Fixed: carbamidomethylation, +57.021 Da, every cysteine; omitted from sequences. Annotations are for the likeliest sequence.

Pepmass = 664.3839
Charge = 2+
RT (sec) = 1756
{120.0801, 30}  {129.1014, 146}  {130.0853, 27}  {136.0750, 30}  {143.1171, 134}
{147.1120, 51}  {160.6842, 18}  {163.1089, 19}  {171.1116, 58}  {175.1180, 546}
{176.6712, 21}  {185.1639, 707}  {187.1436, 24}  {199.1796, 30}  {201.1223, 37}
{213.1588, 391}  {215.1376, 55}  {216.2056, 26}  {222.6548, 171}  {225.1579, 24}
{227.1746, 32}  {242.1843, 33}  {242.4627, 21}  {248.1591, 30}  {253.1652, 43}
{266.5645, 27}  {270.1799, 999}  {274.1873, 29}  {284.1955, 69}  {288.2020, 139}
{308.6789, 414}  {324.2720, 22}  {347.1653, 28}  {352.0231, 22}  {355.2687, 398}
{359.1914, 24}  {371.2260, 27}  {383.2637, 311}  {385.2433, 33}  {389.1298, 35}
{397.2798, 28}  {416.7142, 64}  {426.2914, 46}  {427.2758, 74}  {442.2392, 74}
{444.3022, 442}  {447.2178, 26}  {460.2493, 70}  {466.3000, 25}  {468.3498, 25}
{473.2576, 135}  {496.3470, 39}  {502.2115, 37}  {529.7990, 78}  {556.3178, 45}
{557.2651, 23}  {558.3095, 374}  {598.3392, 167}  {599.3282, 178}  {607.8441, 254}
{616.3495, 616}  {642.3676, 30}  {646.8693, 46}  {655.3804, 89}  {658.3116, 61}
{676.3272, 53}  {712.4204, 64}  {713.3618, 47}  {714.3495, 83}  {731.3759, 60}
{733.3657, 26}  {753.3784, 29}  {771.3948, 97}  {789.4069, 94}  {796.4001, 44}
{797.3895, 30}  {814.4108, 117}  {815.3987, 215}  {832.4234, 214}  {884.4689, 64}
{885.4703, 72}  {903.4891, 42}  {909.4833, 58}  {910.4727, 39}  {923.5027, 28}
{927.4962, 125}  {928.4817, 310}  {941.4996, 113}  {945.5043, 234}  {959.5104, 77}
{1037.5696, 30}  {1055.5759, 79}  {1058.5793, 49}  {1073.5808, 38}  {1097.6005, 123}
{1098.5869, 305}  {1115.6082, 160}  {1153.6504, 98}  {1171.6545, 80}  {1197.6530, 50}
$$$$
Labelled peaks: [(143.1171, "internal-GI-CO"), (171.1116, "internal-GI"), (175.1180, "y_1"), (185.1639, "a_2"), (187.1436, "internal-IT-CO"), (199.1796, "internal-II-CO"), (213.1588, "b_2"), (215.1376, "internal-IT"), (227.1746, "internal-II"), (242.1843, "a_3"), (270.1799, "b_3"), (284.1955, "internal-GII"), (355.2687, "a_4"), (383.2637, "b_4"), (385.2433, "internal-GIIT"), (389.1298, "internal-TDGD"), (416.7142, "y_7(2+)"), (426.2914, "y_3-H2O"), (427.2758, "y_3-NH3"), (442.2392, "internal-GDIR"), (444.3022, "y_3"), (468.3498, "a_5"), (473.2576, "y_8(2+)"), (496.3470, "b_5"), (529.7990, "y_9(2+)"), (558.3095, "y_10(2+)"), (598.3392, "y_5-H2O"), (599.3282, "y_5-NH3"), (607.8441, "y_11(2+)"), (616.3495, "y_5"), (655.3804, "parent-H2O(2+)"), (712.4204, "b_7"), (713.3618, "y_6-H2O"), (714.3495, "y_6-NH3"), (731.3759, "y_6"), (814.4108, "y_7-H2O"), (815.3987, "y_7-NH3"), (832.4234, "y_7"), (884.4689, "b_9"), (885.4703, "b_9 iso1"), (927.4962, "y_8-H2O"), (928.4817, "y_8-NH3"), (945.5043, "y_8"), (1097.6005, "y_10-H2O"), (1098.5869, "y_10-NH3"), (1115.6082, "y_10"), (1153.6504, "b_11"), (1197.6530, "y_11-NH3")]
Top hit: IVGIITDGDIRR, probability 99%
Chemical formula: C57H102N18O18
Calculated mass: 1326.7619 Da
Precursor error: -6.5 ppm
Intensity explained: 76%
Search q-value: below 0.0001
Protein's organism: Flavobacterium johnsoniae
Order taken from the database: G8-D9, I10-R11

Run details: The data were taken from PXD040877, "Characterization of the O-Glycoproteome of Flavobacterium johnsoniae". The sample derives from Flavobacterium johnsoniae UW101. The sample: strain: UW101; material: soluble fraction; extract: SDS-PAGE gel bands, trypsin digest. The digesting enzyme was trypsin. The peptides were measured on Orbitrap Fusion Lumos.